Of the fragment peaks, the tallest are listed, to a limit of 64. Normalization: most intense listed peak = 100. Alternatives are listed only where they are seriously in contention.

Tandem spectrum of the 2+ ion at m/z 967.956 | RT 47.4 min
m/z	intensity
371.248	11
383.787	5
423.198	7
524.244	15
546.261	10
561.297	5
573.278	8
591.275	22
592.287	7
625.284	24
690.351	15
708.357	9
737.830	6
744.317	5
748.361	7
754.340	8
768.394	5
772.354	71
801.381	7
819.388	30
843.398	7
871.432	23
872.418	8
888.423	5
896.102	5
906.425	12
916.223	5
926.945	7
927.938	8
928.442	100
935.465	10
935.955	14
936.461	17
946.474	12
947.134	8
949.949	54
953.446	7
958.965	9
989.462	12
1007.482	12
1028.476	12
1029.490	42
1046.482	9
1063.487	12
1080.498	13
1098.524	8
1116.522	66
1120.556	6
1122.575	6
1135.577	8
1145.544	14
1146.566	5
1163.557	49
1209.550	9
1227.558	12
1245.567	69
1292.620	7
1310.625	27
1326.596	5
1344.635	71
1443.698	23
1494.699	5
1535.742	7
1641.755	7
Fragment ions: 423.198 -> y3 | 524.244 -> y4 | 625.284 -> y5 | 772.354 -> y6 | 871.432 -> y7 | 928.442 -> y8 | 1029.490 -> y9 | 1116.522 -> y10 | 1245.567 -> y11 | 1344.635 -> y12 | 1443.698 -> y13 | 591.275 -> b6 | 690.351 -> b7 | 819.388 -> b8 | 906.425 -> b9 | 1007.482 -> b10 | 1163.557 -> b12 | 1310.625 -> b13 | 708.357 -> y6-CH4SO | 754.340 -> y6-H2O | 1098.524 -> y10-H2O | 1227.558 -> y11-H2O | 801.381 -> b8-H2O | 888.423 -> b9-H2O | 989.462 -> b10-H2O | 1046.482 -> b11-H2O | 1145.544 -> b12-H2O | 1292.620 -> b13-H2O | 1494.699 -> b15-H2O | 1641.755 -> b16-H2O | 935.955 -> prec-CH4SO^2+ | 958.965 -> prec-H2O^2+ | 936.461 -> prec-CH4SO^2+ isotope
Ranking: {"AGAEYVVESTGVFTTM(ox)EK": "99%"}
Modifications: oxidation on M16
Calculated monoisotopic mass: 1933.8979 Da
From protein: Glyceraldehyde-3-phosphate dehydrogenase (GAPDH, P04406)
Residues: 90-107
Protein's organism: Homo sapiens
Precursor neutral mass: 1933.897 Da

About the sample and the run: The sample material stems from Homo sapiens. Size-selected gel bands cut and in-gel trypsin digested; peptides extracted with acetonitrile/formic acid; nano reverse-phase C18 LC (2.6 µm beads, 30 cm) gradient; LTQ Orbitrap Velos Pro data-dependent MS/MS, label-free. Recorded for this sample: material: cerebral cortex; time: adult. The peptides result from digestion with trypsin. Instrument: LTQ Orbitrap Velos, CID.